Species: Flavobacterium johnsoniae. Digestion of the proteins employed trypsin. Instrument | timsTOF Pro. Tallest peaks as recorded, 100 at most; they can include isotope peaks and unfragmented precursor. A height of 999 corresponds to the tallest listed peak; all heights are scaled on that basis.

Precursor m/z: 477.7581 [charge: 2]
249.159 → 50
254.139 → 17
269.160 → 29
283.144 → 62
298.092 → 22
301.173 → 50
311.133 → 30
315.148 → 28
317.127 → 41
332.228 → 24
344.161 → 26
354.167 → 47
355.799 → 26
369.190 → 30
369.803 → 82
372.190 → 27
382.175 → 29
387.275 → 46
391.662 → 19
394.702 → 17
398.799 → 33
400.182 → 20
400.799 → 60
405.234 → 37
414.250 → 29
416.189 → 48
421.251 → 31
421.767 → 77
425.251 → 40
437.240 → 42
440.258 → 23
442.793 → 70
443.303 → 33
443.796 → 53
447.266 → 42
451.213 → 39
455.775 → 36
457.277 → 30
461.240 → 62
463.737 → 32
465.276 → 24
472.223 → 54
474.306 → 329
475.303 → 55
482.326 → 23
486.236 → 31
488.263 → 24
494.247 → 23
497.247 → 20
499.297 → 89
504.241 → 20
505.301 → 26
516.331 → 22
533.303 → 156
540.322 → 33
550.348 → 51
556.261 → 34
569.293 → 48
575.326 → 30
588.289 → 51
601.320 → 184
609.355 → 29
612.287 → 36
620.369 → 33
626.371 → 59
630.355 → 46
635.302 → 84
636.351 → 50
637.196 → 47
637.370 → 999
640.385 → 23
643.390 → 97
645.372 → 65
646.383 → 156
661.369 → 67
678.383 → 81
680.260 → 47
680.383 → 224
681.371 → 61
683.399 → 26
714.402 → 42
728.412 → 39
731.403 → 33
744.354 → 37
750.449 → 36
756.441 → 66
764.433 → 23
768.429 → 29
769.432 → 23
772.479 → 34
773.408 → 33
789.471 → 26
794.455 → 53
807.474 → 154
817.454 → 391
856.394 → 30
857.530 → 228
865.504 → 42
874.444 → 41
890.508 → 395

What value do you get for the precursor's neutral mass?
The expression (m/z − 1.00728) × 2 evaluates to 953.502 Da.

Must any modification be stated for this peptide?
Yes; oxidation on M1.

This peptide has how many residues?
Residue count: 8.

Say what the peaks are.
387.28 y3 +VIR; 474.31 y4 +S; 637.37 y5 +Y; 750.45 y6 +L; 807.47 y7 +G; 457.28 y4-17; 789.47 y7-18

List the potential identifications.
#1 M[Oxidation]GLYSVIR: confident, 99%

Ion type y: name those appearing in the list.
y3, y4, y5, y6 and y7.

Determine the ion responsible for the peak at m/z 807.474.
The annotation at m/z 807.474 is y7, which stands for the last 7 residues (GLYSVIR), charge 1+.